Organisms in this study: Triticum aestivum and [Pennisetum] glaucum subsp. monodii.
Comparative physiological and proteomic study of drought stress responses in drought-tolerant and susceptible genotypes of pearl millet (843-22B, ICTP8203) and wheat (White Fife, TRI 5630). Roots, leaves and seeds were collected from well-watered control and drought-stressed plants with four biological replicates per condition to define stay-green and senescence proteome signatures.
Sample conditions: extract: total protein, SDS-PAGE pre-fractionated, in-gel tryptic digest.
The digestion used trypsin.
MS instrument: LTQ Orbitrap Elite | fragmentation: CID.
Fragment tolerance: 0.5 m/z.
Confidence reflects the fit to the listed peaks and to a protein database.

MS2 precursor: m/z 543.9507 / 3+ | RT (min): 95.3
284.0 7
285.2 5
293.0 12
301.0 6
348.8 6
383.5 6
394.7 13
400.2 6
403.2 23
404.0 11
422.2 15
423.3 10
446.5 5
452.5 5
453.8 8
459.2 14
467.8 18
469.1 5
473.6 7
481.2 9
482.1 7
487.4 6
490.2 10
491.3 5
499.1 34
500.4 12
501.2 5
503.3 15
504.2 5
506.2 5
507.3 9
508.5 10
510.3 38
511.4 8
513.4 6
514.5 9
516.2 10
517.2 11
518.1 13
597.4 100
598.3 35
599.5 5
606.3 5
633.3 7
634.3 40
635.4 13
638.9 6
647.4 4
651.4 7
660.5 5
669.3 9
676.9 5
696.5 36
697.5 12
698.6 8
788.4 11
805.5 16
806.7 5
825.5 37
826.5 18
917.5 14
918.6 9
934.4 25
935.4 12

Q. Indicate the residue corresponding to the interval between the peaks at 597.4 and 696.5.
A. Delta = 99.1; match: valine (V) (residue mass 99.1).

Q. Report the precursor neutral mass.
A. 1628.830 Da; that is (m/z − 1.00728) times 3.

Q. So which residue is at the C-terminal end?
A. The residue is lysine (K).

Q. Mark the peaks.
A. y3 = 423.3; y4 = 510.3; y5 = 597.4; y6 = 696.5; y6 2+ = 348.8; y7 = 825.5; y8 2+ = 499.1; y11 2+ = 669.3; b2 = 293.0; b3 = 422.2; b5 = 634.3; b6 = 805.5; b6 2+ = 403.2; b7 = 934.4; b7 2+ = 467.8; b7-NH3 = 917.5; b8-H2O 2+ = 508.5; b11-H2O 2+ = 676.9; a4 = 507.3; b4-H2O or b8 2+ = 517.2; y4 13C = 511.4; y5 13C = 598.3; b5 13C = 635.4; y6 13C = 697.5; b6 13C = 806.7; y7 13C = 826.5; b7-NH3 13C = 918.6; b7 13C = 935.4

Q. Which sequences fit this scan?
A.
- YEEIVK[Carbamyl]EVSSYLK | 0.90

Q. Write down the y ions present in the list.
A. y3, y4, y5, y6, y7, y8 and y11.